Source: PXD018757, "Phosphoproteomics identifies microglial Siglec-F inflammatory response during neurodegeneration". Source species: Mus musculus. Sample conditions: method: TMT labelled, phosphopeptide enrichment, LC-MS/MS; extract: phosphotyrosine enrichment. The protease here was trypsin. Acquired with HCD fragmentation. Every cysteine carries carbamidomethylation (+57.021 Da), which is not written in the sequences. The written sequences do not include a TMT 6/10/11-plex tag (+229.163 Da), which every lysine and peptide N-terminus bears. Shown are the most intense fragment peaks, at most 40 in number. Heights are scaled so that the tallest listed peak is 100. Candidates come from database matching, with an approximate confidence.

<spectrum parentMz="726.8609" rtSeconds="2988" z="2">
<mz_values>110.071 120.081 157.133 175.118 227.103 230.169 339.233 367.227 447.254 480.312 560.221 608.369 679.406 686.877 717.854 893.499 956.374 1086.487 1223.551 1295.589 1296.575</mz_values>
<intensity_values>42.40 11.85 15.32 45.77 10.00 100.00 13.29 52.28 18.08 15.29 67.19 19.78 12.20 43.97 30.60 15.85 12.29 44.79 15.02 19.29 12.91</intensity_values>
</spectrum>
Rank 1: HLQAVDY(+79.97)AAR, 0.99
Elemental formula: C58[13C]4H99N17[15N]O20P
Monoisotopic mass: 1451.7125 Da
Matched intensity: 77%
Cleavages seen: 6 of 9
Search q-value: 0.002
Protein: Synaptic vesicle glycoprotein 2A (Sv2a, Q9JIS5)
Residues: 474-483
Species: Mus musculus
Residues the ladder does not order: V5-D6, Y7-A9
Marked peaks: {"110.071": "immonium H", "175.118": "y1", "230.169": "cleaved tag", "339.233": "a1", "367.227": "b1", "447.254": "b6++", "480.312": "b2", "560.221": "y4", "608.369": "b3", "679.406": "b4", "717.854": "precursor-H2O++", "893.499": "b6", "1086.487": "y9"}